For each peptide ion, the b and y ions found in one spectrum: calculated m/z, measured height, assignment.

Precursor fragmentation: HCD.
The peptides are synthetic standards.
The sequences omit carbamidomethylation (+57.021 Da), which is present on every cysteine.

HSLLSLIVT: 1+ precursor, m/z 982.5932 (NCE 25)
225.098|4(b2+) 338.182|8(b3+) 451.266|21(b4+) 538.298|13(b5+) 645.418|1(y6+) 651.382|46(b6+) 758.502|1(y7+) 764.466|100(b7+) 845.534|13(y8+) 863.535|92(b8+)

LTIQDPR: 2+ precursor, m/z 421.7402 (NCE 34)
175.119|21(y1+) 215.139|11(b2+) 272.172|100(y2+) 387.199|4(y3+) 515.257|11(y4+) 628.341|14(y5+) 729.389|10(y6+)

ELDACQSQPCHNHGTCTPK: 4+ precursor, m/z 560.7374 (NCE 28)
147.113|2(y1+) 243.134|2(b2+) 244.166|6(y2+) 400.690|1(y7++) 436.857|16(y11+++) 508.554|9(y13+++) 526.241|5(y9++) 551.240|16(y14+++) 604.584|48(y15+++) 606.256|2(y10++)
628.263|20(y16+++) 654.782|100(y11++) 663.313|4(y6+) 666.605|33(y17+++) 718.812|3(y12++) 762.328|33(y13++) 817.825|11(b14++) 826.357|13(y14++) 906.372|5(y15++)

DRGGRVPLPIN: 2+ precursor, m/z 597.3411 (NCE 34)
133.061|27(y1+) 246.145|4(y2+) 271.643|2(b5++) 272.135|7(b2+) 321.178|1(b6++) 343.198|27(y3+) 369.704|1(b7++) 426.246|12(b8++) 456.282|1(y4+) 474.772|9(b9++)
531.314|55(b10++) 539.828|100(y10++) 542.279|2(b5+) 553.334|12(y5+) 641.348|2(b6+) 652.403|2(y6+) 808.504|1(y7+) 851.485|2(b8+) 922.547|5(y9+)

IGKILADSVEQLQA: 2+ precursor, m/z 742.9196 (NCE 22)
218.114|63(y2+) 299.208|8(b3+) 331.198|25(y3+) 412.292|16(b4+) 449.274|1(b9++) 459.256|12(y4+) 513.795|4(b10++) 525.376|34(b5+) 577.824|38(b11++) 588.299|11(y5+)
596.413|24(b6+) 634.366|31(b12++) 657.867|1(y12++) 686.378|2(y13++) 687.367|4(y6+) 698.396|100(b13++) 711.440|19(b7+) 774.399|7(y7+) 798.472|6(b8+) 889.426|5(y8+)
897.540|16(b9+) 960.463|12(y9+) 1026.583|16(b10+) 1073.547|5(y10+) 1154.642|29(b11+) 1186.631|1(y11+) 1267.726|43(b12+)

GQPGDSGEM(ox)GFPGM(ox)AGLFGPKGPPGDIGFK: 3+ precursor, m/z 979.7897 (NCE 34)
147.113|38(y1+) 186.087|39(b2+) 283.140|5(b3+) 294.181|29(y2+) 351.203|58(y3+) 464.287|100(y4+) 556.809|10(y11++) 579.314|5(y5+) 585.319|13(y12++) 636.335|4(y6+)
658.854|9(y13++) 715.396|5(y14++) 733.388|17(y7+) 743.906|9(y15++) 779.425|9(y16++) 887.462|60(y9+) 929.980|68(y19++) 1003.514|8(y20++) 1015.557|7(y10+) 1032.025|16(y21++)
1105.542|6(y22++) 1112.610|27(y11+) 1169.631|45(y12+) 1316.700|18(y13+) 1557.842|8(y16+)

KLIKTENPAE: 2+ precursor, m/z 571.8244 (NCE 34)
148.060|100(y1+) 219.098|12(y2+) 242.186|19(b2+) 316.150|78(y3+) 355.270|28(b3+) 357.231|2(b6++) 414.253|8(b7++) 430.193|7(y4+) 462.779|45(b8++) 483.365|7(b4+)
498.298|28(b9++) 559.236|1(y5+) 584.413|1(b5+) 660.284|2(y6+) 713.456|5(b6+) 788.378|8(y7+) 827.499|30(b7+) 901.463|13(y8+) 995.588|3(b9+) 1014.547|6(y9+)

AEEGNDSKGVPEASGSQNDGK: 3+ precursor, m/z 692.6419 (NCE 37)
201.087|95(b2+) 204.134|40(y2+) 319.161|20(y3+) 330.130|5(b3+) 433.204|30(y4+) 545.244|27(y11++) 561.263|12(y5+) 616.221|9(b6+) 648.295|25(y6+) 703.253|7(b7+)
705.316|51(y7+) 788.366|9(y16++) 792.348|68(y8+) 845.387|7(y17++) 863.385|57(y9+) 888.369|29(b9+) 987.438|37(b10+) 992.428|25(y10+) 1089.481|100(y11+) 1245.571|11(y13+)

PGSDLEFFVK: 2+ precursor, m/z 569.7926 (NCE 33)
147.113|67(y1+) 155.081|69(b2+) 242.114|26(b3+) 246.181|29(y2+) 357.140|39(b4+) 393.250|27(y3+) 470.225|11(b5+) 540.318|33(y4+) 599.267|24(b6+) 669.361|21(y5+)
746.336|25(b7+) 782.445|22(y6+) 893.404|19(b8+) 897.472|12(y7+) 984.504|39(y8+) 1041.525|100(y9+)